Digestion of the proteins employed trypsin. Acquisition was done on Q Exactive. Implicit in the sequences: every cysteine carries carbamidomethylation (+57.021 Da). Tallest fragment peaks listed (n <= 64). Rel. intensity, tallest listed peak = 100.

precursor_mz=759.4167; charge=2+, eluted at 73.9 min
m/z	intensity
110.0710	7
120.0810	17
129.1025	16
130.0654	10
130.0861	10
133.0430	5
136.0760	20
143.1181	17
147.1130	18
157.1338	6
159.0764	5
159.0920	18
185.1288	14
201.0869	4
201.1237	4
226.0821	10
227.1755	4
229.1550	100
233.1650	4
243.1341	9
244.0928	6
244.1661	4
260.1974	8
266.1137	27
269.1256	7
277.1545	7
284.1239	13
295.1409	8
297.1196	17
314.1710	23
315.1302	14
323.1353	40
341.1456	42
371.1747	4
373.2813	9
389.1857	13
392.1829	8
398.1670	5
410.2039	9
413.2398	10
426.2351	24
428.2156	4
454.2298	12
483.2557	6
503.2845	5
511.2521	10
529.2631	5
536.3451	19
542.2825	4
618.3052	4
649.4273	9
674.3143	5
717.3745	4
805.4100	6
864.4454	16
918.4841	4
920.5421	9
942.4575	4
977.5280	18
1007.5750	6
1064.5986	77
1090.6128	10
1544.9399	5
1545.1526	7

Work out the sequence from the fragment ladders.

Precursor m/z = 759.4167, charge = 2+, neutral mass = 1516.819 Da.

y ladder, read from the C-terminal end, beginning with water plus a proton (19.018):
y1 147.1130: +128.0952 = K
y2 260.1974: +113.0844 = L/I
y3 373.2813: +113.0839 = L/I
y4 536.3451: +163.0638 = Y
y5 649.4273: +113.0822 = L/I
y ion 920.5421: +271.1148 = a gap that could be D + R
y ion 1007.5750: +87.0329 = S
y ion 1064.5986: +57.0236 = G
What remains between the final y ion and the whole peptide (MH+)? 453.23 = residues left unassigned

b series, N-terminal end first, starting from the mass of a proton (1.007):
b ion 284.1239: +283.1166 = a gap that could be P + W
b ion 341.1456: +57.0217 = G
b ion 454.2298: +113.0842 = L/I
b ion 511.2521: +57.0223 = G

Together the steps give {283.1166}GLGS{271.1148}LYLLK, with each open stretch written as its mass. Mass does not tell L from I, so L stands for either.

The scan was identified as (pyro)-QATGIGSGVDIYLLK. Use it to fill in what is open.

- (pyro)-QAT: calculated 283.117, observed 283.1166
- GVD: calculated 271.117, observed 271.1148
Peptide mass: 1516.814 Da (calculated).

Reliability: firm
Fragment annotation: {"129.1025": "y1-H2O", "130.0861": "y1-NH3", "136.0760": "immonium Y", "147.1130": "y1", "260.1974": "y2", "266.1137": "b3-H2O", "284.1239": "b3", "323.1353": "b4-H2O", "341.1456": "b4", "373.2813": "y3", "392.1829": "int(DIY)", "426.2351": "a5", "454.2298": "b5", "483.2557": "a6", "511.2521": "b6", "536.3451": "y4", "649.4273": "y5", "920.5421": "y8", "1007.5750": "y9", "1064.5986": "y10"}